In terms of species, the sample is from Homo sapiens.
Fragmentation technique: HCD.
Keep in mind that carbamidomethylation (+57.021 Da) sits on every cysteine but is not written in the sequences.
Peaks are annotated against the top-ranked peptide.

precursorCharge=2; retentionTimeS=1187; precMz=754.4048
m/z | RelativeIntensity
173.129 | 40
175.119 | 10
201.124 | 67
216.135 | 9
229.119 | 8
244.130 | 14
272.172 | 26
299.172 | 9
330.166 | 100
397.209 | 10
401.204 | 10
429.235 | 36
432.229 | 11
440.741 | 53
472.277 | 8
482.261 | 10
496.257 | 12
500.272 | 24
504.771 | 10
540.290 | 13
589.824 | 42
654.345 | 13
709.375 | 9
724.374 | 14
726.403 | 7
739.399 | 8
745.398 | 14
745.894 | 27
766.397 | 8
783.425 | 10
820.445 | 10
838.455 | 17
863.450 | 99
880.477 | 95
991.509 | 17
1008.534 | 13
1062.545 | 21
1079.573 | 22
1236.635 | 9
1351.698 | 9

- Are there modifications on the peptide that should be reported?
  No, none to report.

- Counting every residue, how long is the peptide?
  Residues: 14.

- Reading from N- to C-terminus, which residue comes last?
  R, that is, arginine.

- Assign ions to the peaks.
  y1 175.119 | y2 272.172 | y6 726.403 | y7 783.425 | y8 880.477 | y8(2+) 440.741 | y9 1008.534 | y9(2+) 504.771 | y10 1079.573 | y10(2+) 540.290 | y11(2+) 589.824 | y12(2+) 654.345 | b2 201.124 | b3 330.166 | b4 429.235 | b5 500.272 | b12 1236.635 | y6-17 709.375 | y7-17 766.397 | y8-17 863.450 | y8-17(2+) 432.229 | y9-17 991.509 | y9-17(2+) 496.257 | y10-17 1062.545 | b5-18 482.261 | a2 173.129 | a5 472.277 | precursor-18(2+) 745.398 | precursor-17(2+) 745.894 | int EV 229.119 | int VAQ 299.172

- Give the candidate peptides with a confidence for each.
  SLEVAQPGPSNRPR
Certainty: 99%

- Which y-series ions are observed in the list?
  y1, y2, y6, y7, y8, y9, y10, y11 and y12.

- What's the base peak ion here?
  m/z 330.166 is labelled b3, which refers to the first 3 residues (SLE), charge 1+.

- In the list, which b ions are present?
  b2, b3, b4, b5 and b12.

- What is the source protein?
  Basement membrane-specific heparan sulfate proteoglycan core protein (HSPG2, P98160), residues 1510 to 1523.